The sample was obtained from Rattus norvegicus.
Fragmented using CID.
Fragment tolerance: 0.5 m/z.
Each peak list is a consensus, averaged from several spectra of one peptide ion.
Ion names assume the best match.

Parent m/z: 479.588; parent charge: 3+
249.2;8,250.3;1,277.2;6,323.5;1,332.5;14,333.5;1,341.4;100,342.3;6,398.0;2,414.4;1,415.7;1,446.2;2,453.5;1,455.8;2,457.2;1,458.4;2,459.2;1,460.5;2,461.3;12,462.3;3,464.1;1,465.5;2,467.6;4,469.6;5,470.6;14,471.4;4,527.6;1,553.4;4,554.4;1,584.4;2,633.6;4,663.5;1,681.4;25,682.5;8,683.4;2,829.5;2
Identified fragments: y7-H2O++ or y7-NH3++ = 332.5; y7++ = 341.4; b10++ = 455.8; y10++ = 469.6; y6+ = 584.4; y7+ = 681.4; y7+ isotope = 682.5
First choice: GLRGDSGLPGPPGEK
Estimated probability: 0.99
Intensity explained: 63% | Backbone bonds with an ion: 4 of 14